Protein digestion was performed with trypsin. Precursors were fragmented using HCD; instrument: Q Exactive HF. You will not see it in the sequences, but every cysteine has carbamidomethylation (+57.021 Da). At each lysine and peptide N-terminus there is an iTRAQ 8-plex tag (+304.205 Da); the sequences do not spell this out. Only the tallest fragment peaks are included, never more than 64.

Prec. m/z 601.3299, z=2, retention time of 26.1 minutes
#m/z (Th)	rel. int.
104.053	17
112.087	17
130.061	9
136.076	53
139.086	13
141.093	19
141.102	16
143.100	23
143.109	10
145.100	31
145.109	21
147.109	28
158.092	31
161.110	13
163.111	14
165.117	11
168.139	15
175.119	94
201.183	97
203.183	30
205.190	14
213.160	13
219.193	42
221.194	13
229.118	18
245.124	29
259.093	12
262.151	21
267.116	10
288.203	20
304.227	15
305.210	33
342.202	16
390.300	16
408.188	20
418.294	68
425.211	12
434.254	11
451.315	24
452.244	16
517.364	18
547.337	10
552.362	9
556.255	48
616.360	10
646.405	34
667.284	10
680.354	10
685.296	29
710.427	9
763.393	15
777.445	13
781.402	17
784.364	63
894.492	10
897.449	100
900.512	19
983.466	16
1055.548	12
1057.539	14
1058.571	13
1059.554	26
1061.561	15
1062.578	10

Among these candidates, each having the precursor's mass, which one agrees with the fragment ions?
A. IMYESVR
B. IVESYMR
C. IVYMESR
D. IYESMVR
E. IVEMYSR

Candidate E: IVEMYSR. The b and y ion matches total 3 for A, 7 for B, 6 for C, 3 for D and 10 for E.

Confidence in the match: 0.99
Peak assignments: [(104.053, "imm. M"), (112.087, "imm. R-NH3"), (136.076, "imm. Y"), (158.092, "y1-NH3"), (175.119, "y1"), (245.124, "y2-NH3"), (262.151, "y2"), (305.210, "tag ion"), (390.300, "a1"), (408.188, "y3-NH3"), (418.294, "b1"), (425.211, "y3"), (517.364, "b2"), (556.255, "y4"), (646.405, "b3"), (667.284, "y5-H2O"), (685.296, "y5"), (777.445, "b4"), (784.364, "y6")]